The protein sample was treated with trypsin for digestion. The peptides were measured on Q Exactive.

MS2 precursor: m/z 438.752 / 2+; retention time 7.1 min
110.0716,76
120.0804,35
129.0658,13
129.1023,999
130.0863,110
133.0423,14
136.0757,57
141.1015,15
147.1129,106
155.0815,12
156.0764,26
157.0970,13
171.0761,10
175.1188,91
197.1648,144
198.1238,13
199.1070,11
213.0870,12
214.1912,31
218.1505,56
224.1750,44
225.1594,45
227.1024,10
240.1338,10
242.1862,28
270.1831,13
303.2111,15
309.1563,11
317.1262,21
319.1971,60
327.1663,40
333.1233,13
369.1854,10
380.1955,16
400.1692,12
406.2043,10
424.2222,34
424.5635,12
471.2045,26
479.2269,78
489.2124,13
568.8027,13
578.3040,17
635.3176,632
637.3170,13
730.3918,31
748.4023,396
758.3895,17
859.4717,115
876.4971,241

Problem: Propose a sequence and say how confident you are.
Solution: KIGVC(+57.02)TAK [almost certain]

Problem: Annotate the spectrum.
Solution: 129.10 (y1-H2O), 635.32 (y6), 748.40 (y7), 876.50 (p), 130.09 (y1-NH3), 147.11 (y1), 479.23 (y4), 319.20 (y3), 218.15 (y2), 225.16 (b2-NH3), 224.18 (b2-H2O), 730.39 (b7), 214.19 (a2), 242.19 (b2), 317.13 (GVC(+57.02) internal), 133.04 (imm C(cam)), 333.12 (C(+57.02)TA internal), 157.10 (GV internal), 270.18 (IGV internal), 309.16 (y6-H2O^2)